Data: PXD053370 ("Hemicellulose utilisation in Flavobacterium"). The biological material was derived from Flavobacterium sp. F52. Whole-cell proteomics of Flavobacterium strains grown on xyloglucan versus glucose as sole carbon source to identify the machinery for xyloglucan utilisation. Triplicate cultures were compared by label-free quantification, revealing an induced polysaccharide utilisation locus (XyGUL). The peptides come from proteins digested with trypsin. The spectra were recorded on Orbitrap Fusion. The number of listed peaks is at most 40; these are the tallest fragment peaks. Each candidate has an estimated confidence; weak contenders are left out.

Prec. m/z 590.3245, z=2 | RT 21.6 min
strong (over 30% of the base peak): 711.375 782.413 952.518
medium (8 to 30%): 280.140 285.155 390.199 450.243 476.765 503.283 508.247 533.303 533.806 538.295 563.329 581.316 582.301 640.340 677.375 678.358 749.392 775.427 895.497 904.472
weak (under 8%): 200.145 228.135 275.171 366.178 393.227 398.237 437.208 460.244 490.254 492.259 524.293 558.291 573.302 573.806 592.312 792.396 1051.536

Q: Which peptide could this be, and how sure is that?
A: NIGIAAHIDAGK
Estimated probability: 0.99

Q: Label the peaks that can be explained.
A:
275.171,y3
390.199,y4
503.283,y5
640.340,y6
711.375,y7
782.413,y8
895.497,y9
952.518,y10
476.765,y10^2+
533.303,y11^2+
228.135,b2
285.155,b3
398.237,b4
677.375,b7
524.293,y11-18^2+
581.316,p-18^2+
280.140,internal AAH
366.178,internal HID
393.227,internal IAAH

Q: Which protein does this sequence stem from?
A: Elongation factor G (fusA, A0AA94F027, Flavobacterium columnare), residues 10 to 21; number of other genes with the same peptide: 1.